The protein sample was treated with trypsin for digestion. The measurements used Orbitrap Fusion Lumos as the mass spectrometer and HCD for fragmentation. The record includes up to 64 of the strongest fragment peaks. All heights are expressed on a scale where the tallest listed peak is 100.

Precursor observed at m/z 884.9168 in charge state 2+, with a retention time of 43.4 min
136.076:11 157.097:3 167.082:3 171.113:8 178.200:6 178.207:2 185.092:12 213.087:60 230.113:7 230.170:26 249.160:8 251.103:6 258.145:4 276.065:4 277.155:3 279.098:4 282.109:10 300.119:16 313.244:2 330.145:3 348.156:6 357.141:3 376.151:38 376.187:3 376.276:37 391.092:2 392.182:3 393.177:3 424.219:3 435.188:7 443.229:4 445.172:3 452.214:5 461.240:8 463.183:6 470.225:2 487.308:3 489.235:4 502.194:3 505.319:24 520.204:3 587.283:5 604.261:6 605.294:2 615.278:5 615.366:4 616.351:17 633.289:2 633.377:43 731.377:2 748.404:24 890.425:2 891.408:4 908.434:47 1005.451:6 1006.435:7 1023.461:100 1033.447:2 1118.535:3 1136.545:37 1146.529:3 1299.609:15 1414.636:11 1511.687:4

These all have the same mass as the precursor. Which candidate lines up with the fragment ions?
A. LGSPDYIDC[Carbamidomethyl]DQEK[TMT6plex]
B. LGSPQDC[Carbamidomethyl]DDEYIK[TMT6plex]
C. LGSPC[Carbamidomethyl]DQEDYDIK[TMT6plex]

A, i.e. LGSPDYIDC[Carbamidomethyl]DQEK[TMT6plex]. Ion types: b and y; matched: 14 for A, 5 for B and 5 for C.

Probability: 99%
Fragment matches: 136.08 imm(Y); 157.10 SP-CO internal; 167.08 SP-H2O internal; 171.11 b2; 185.09 SP internal; 213.09 PD internal; 230.17 tag ion; 249.16 YI-CO internal; 251.10 DY-CO internal; 258.15 b3; 276.07 DC[Carbamidomethyl] internal; 277.16 YI internal; 279.10 DY internal; 282.11 SPD-H2O internal; 300.12 SPD internal; 357.14 GSPD internal; 376.15 PDY internal; 376.28 y1; 391.09 DC[Carbamidomethyl]D internal; 392.18 DYI internal; 452.21 b5-H2O; 463.18 SPDY internal; 470.23 b5; 487.31 y2-H2O; 489.24 PDYI internal; 505.32 y2; 604.26 PDYID internal; 605.29 a6; 615.28 b6-H2O; 615.37 y3-H2O; 616.35 y3-NH3; 633.29 b6; 633.38 y3; 731.38 y4-NH3; 748.40 y4; 890.43 y5-H2O; 891.41 y5-NH3; 908.43 y5; 1005.45 y6-H2O; 1006.44 y6-NH3; 1023.46 y6; 1118.54 y7-H2O; 1136.55 y7; 1299.61 y8; 1414.64 y9; 1511.69 y10